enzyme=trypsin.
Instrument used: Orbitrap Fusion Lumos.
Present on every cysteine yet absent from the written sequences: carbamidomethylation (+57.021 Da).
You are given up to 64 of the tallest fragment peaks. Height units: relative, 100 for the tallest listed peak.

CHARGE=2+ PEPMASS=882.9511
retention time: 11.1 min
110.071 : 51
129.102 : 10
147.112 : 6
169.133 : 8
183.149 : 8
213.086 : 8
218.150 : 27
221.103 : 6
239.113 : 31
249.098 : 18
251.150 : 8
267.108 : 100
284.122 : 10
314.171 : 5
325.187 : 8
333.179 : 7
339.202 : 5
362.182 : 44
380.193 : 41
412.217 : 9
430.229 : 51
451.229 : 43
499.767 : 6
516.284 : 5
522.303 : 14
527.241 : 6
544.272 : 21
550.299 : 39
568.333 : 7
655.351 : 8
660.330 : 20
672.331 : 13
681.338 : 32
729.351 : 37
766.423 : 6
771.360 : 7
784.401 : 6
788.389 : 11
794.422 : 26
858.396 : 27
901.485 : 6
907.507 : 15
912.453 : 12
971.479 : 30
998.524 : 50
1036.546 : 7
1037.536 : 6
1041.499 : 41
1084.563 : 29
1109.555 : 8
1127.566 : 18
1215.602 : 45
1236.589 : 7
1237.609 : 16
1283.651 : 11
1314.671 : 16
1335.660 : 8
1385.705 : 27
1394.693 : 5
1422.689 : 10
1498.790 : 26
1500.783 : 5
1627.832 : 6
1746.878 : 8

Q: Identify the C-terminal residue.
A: Lysine (K)

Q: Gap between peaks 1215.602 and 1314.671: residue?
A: Gap: 99.069 | Match: valine (V) | Residue mass: 99.068

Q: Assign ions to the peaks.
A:
y1 +K: 147.11
y2 +A: 218.15
y3 +D: 333.18
y4 +P: 430.23
y5 +N: 544.27
y7 +GA: 672.33
y8 +G: 729.35
y9 +E: 858.40
y10 +L: 971.48
y11 +L: 1084.56
y12 +M: 1215.60
y13 +V: 1314.67
y14 +A: 1385.71
y15 +I: 1498.79
y16 +E: 1627.83
b2 +HE: 267.11
b3 +I: 380.19
b4 +A: 451.23
b5 +V: 550.30
b6 +M: 681.34
b7 +L: 794.42
b8 +L: 907.51
b9 +E: 1036.55
b13: 1335.66
y1-H2O: 129.10
y4-H2O: 412.22
y5-NH3: 527.24
b2-H2O: 249.10
b3-H2O: 362.18
a2: 239.11
a5: 522.30
a7: 766.42
internal PD: 213.09
internal PDA: 284.12
internal EIA: 314.17
immonium H: 110.07

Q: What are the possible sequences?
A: HEIAVMLLEGGANPDAK (prob. 0.99)

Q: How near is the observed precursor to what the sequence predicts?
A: The computed m/z is 882.9511; the error is therefore 0.0 ppm.

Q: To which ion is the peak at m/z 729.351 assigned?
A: m/z 729.351: y8, the last 8 residues (GGANPDAK), charge 1+.

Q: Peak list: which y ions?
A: y1, y2, y3, y4, y5, y7, y8, y9, y10, y11, y12, y13, y14, y15 and y16.

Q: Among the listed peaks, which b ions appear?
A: b2, b3, b4, b5, b6, b7, b8, b9 and b13.